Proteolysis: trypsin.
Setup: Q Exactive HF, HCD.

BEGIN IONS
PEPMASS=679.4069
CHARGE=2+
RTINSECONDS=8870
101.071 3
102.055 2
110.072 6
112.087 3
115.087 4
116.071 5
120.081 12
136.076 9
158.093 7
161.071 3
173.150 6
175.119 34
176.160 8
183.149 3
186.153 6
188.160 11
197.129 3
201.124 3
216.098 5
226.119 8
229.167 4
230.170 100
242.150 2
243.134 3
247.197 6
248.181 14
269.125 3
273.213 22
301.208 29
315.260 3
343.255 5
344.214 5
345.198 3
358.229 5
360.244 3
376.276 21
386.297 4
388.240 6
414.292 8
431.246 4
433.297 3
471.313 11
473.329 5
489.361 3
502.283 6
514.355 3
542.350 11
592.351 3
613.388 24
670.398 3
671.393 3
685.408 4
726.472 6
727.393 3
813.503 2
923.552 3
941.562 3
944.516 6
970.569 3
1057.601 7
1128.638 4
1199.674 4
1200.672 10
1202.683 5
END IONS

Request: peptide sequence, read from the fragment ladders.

With a charge of 2+, the precursor at m/z 679.4069 amounts to 1356.799 Da as a neutral molecule.

y series, read from the C-terminus, beginning at water plus a proton (19.018):
y1 175.119: +156.101 = R
y? 944.516: +769.397 = residues not identified by this step
y? 1057.601: +113.085 = L/I
From the last y ion to the whole peptide (MH+): 300.21 = A with the terminal +229.16

The b ions, taken from the N-terminus, build up from a proton (1.007):
b1 301.208: +300.201 = A with the terminal +229.16
b2 414.292: +113.084 = L/I
b3 471.313: +57.021 = G
b4 542.350: +71.037 = A
b5 613.388: +71.038 = A
b6 726.472: +113.084 = L/I
b7 813.503: +87.031 = S
b8 941.562: +128.059 = Q
Between the last b ion and the whole peptide (MH+ - H2O): 398.23 = residues not identified by this step

Between the cleavages of b 941.562 and y 175.119, by the precursor mass: 242.13 = possibly E + L/I (order not shown)

Reading, N- to C-terminus: [TMT6plex]-ALGAALSQ{242.13}R (unresolved stretches are given as masses). Read L as L or I.

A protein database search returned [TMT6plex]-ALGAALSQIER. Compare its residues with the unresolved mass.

IE weighs 242.127, for the gap of 242.13.
Its calculated mass is 1356.793 Da, and the precursor gives 1356.799.

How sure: firm
Labelled peaks: {"175.119": "y1", "944.516": "y9", "1057.601": "y10", "301.208": "b1", "414.292": "b2", "471.313": "b3", "542.350": "b4", "613.388": "b5", "726.472": "b6", "813.503": "b7", "941.562": "b8", "158.093": "y1-NH3", "923.552": "b8-H2O", "273.213": "a1", "386.297": "a2", "514.355": "a4", "670.398": "precursor-H2O²⁺", "242.150": "int LGA", "101.071": "immonium Q", "102.055": "immonium E", "112.087": "immonium R-NH3", "230.170": "whole tag"}